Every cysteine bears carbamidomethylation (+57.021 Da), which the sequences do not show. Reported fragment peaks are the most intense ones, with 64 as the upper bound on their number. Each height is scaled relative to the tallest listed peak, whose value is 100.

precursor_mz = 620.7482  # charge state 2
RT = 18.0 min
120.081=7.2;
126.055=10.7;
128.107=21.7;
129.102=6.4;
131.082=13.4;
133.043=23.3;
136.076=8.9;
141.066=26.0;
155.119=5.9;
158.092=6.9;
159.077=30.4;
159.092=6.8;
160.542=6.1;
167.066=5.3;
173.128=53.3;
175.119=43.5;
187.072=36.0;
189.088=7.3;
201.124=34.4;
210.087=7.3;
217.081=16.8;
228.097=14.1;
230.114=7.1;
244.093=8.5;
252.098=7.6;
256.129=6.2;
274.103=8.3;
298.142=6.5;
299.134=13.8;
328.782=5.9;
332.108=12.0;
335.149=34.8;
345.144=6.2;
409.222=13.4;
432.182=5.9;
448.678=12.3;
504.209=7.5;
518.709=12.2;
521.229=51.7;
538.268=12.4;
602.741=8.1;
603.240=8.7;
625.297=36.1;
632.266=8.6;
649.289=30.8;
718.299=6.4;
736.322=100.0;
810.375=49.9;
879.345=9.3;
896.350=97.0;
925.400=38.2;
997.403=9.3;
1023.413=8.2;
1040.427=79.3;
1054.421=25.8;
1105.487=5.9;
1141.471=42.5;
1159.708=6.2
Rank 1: ADGTCSQWCR
Match probability: 99%
Mods: only the fixed ones
Formula: C48H73N17O18S2
Calculated monoisotopic mass: 1239.4761 Da
Precursor mass error: +4.6 ppm
Intensity explained: 47%
Neutral mass: 1239.482 Da
Cleavage: one end was not made by the enzyme
Annotated peaks: y5 = 736.322, y6 = 896.350, y3 = 521.229, y1 = 175.119, b2 = 187.072, y2 = 335.149, y4 = 649.289, a2 = 159.077, y8 = 1054.421, C(cam) immonium = 133.043, y6^2 = 448.678, y8-18^2 = 518.709, y7 = 997.403, y4-17 = 632.266, b3 = 244.093, internal-DGT = 274.103, y3-17 = 504.209, y1-17 = 158.092, W immonium = 159.092, b4 = 345.144

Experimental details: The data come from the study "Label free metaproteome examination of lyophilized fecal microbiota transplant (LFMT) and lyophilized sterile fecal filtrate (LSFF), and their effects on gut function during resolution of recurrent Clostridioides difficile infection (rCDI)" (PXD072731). The sample comes from Homo sapiens. Metaproteomics of stool from recurrent Clostridioides difficile infection patients treated with lyophilized fecal microbiota transplant (LFMT) or lyophilized sterile fecal filtrate (LSFF), at baseline and 24 weeks after treatment. The investigational products themselves were also compared, split into soluble and insoluble fractions. The runs here appear to be the investigational product fractions. The protease here was trypsin. Setup: Orbitrap Exploris 480, HCD.